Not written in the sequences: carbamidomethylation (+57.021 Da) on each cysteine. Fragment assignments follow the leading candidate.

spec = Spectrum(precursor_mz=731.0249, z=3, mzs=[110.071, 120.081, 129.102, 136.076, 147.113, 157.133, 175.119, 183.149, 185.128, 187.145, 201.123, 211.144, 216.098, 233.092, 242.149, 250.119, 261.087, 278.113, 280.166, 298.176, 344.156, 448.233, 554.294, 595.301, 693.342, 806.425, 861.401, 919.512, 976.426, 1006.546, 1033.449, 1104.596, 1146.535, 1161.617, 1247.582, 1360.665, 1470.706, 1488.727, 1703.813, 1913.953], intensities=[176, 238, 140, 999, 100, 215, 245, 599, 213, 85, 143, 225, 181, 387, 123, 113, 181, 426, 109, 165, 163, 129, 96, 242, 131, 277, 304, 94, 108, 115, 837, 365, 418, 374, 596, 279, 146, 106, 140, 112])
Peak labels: 175.119 [y_1], 448.233 [y_3], 595.301 [y_4], 861.401 [y_6], 976.426 [y_7], 1033.449 [y_8], 1146.535 [y_9], 1247.582 [y_10], 1360.665 [y_11], 1488.727 [y_12], 1703.813 [y_14], 1913.953 [y_16], 278.113 [b_2], 1470.706 [y_12-H2O], 261.087 [b_2-NH3], 250.119 [a_2], 183.149 [int. PL-CO], 201.123 [int. LS], 211.144 [int. PL], 216.098 [int. SQ], 242.149 [int. QL], 280.166 [int. PLS-H2O], 298.176 [int. PLS], 344.156 [int. SQQ], 554.294 [int. PLSQQ], 110.071 [H immonium], 120.081 [F immonium], 136.076 [Y immonium]
Suggested sequence: YNPLSQQLTIGDEHFCLR (0.99)
Modified residues: only the fixed ones; Formula: C96H147N27O30S; Theoretical neutral mass: 2190.0528 Da; Error: +0.0 ppm; Explained intensity: 75%; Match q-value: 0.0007; Protein: Glycerate kinase (LOC118270795, A0A9R0ELB5); Observed mass: 2190.053 Da; Order not fixed by the main ion series: Y1-N2, P3-L4, S5-Q6, E13-H14, C16-L17

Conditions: Organisms in this study: Spodoptera frugiperda and Trichoplusia ni. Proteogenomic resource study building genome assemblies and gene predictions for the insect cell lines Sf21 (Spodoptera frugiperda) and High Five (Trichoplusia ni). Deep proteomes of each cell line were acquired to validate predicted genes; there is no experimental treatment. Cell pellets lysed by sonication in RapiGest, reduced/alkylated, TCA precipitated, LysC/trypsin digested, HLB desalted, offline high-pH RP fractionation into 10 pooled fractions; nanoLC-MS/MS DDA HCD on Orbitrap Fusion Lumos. Recorded for this sample: strain: Sf21; material: cells; extract: tryptic peptides, high pH reversed-phase prefractionated; method: MaxQuant Andromeda peak list, HCD FTMS. The protein sample was treated with trypsin for digestion. Fragments with a clear isotope pattern were recalculated as singly charged ions.